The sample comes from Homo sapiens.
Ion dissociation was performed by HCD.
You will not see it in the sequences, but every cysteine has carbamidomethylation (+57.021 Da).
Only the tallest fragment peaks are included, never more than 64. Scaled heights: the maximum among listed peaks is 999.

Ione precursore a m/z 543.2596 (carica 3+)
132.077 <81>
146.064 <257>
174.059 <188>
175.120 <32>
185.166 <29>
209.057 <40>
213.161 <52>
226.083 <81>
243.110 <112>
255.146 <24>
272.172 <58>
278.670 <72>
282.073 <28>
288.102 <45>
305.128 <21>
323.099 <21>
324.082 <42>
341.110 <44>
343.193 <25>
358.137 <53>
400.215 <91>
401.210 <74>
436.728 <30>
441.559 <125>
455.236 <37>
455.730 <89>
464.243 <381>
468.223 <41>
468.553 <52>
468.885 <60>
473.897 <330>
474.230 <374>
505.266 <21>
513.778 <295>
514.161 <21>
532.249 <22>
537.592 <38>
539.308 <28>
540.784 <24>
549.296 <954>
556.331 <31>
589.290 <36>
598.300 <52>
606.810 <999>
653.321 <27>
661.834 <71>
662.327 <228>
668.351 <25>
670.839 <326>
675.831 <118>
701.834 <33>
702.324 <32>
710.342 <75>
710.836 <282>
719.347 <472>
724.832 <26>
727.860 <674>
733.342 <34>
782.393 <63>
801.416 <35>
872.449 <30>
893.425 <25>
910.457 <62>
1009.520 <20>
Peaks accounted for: 606.810 [y10++], 549.296 [y9++], 727.860 [y12++], 719.347 [y12-NH3++], 464.243 [y7++], 670.839 [y11++], 513.778 [y8++], 146.064 [a1], 662.327 [y11-NH3++], 174.059 [b1], 243.110 [NQ internal], 400.215 [y6++], 455.730 [y7-NH3++], 278.670 [y4++], 661.834 [y11-H2O++], 782.393 [y6-NH3], 910.457 [y7-NH3], 272.172 [y2], 358.137 [NQD internal], 598.300 [y10-NH3++], 288.102 [b2], 455.236 [y7-H2O++], 175.120 [y1], 556.331 [y4], 539.308 [y4-NH3], 668.351 [y5-NH3], 343.193 [y5++], 540.784 [y9-NH3++], 255.146 [y2-NH3], 514.161 [b4-NH3], 505.266 [y8-NH3++], 1009.520 [y8-NH3]
Top hit: (ac)-MNQDAVQNERQPR [99%]
PTMs: acetylation on the N-terminus | Monoisotopic mass: 1626.7533 Da | Mass error: +2.3 ppm | Cleavages seen: 11 of 12 | Protein match: Photoreceptor-specific nuclear receptor (NR2E3, Q9Y5X4) | Position in protein: 113-125